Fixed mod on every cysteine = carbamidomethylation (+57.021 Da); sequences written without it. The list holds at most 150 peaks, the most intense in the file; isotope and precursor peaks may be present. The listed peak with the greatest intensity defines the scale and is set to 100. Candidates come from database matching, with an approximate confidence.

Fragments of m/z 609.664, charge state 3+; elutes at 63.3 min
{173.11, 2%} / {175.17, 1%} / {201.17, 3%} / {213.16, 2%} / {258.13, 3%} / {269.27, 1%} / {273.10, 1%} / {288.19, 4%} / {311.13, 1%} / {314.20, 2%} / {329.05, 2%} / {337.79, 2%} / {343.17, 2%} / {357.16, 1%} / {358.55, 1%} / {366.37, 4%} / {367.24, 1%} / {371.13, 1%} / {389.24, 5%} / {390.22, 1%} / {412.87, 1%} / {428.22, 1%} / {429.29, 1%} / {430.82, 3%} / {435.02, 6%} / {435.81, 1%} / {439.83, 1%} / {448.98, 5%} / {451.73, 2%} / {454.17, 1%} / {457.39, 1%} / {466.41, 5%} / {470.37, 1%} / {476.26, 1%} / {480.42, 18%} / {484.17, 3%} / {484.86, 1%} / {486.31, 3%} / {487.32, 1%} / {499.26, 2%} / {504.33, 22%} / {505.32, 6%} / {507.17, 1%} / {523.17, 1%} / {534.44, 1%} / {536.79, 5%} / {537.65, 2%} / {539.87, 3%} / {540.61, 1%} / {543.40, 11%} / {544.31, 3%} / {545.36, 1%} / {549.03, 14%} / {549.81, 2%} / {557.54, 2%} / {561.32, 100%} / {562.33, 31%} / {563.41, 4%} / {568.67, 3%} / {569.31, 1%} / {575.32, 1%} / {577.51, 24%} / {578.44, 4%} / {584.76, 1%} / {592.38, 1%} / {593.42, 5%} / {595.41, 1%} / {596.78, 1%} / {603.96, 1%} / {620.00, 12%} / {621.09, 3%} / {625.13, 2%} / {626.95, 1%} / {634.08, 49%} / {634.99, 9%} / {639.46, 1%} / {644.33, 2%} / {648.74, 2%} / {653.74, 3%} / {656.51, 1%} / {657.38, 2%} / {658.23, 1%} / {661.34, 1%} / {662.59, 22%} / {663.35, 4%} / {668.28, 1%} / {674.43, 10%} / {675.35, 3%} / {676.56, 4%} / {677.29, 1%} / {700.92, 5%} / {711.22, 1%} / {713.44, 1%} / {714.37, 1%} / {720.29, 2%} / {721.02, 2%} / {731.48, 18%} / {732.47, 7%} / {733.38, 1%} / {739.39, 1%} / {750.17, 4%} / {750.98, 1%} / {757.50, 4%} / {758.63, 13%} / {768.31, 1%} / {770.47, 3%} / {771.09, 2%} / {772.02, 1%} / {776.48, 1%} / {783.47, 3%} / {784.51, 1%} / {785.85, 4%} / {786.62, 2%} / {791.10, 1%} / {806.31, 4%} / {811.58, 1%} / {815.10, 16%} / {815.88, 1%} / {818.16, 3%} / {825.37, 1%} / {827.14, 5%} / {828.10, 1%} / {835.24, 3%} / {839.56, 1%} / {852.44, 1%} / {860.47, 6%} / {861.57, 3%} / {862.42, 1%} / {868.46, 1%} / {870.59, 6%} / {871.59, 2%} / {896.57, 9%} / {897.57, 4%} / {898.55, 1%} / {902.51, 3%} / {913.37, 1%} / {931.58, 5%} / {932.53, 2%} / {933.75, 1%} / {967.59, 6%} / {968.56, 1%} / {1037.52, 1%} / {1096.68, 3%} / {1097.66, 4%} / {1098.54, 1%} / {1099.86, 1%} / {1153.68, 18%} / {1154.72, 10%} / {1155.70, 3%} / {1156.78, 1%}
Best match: SAVAFGHLLAEGIGDTIR
Confidence: 99%
Alternatives: none
Elemental formula: C81H131N23O25
Cleavages seen: 14 of 17
Source protein: 4-hydroxy-3-methylbut-2-en-1-yl diphosphate synthase (flavodoxin) (ispG, A0A9X5R295)
Taxon: Cutibacterium granulosum
Observed mass: 1825.970 Da
Order not shown by the fragments: G6-L8, I17-R18
Peak annotations: 258.13 [b_3] | 288.19 [y_2] | 389.24 [y_3] | 390.22 [y_3 13C] | 430.82 [y_8²⁺] | 448.98 [b_9²⁺] | 466.41 [y_9²⁺] | 486.31 [y_4-H2O] | 487.32 [y_4-H2O 13C] | 504.33 [y_4] | 543.40 [y_5-H2O] | 549.03 [b_11²⁺] | 561.32 [y_5] | 562.33 [y_5 13C] | 577.51 [b_12²⁺] | 634.08 [b_13²⁺] | 662.59 [b_14²⁺] | 674.43 [y_6] | 675.35 [y_6 13C] | 676.56 [y_13²⁺] | 731.48 [y_7] | 732.47 [y_7 13C] | 750.17 [y_14²⁺] | 770.47 [b_16²⁺] | 783.47 [b_8] | 784.51 [b_8 13C] | 835.24 [y_16²⁺] | 860.47 [y_8] | 861.57 [y_8 13C] | 870.59 [y_17²⁺] | 896.57 [b_9] | 897.57 [b_9 13C] | 931.58 [y_9] | 932.53 [y_9 13C] | 967.59 [b_10] | 968.56 [b_10 13C] | 1096.68 [b_11] | 1153.68 [b_12] | 1154.72 [b_12 13C]

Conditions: The sample was sourced from Cutibacterium granulosum DSM 20700. Digest: trypsin. MS2 spectra: CID, acquired on Orbitrap Fusion Lumos. Fragment tolerance: 0.5 m/z.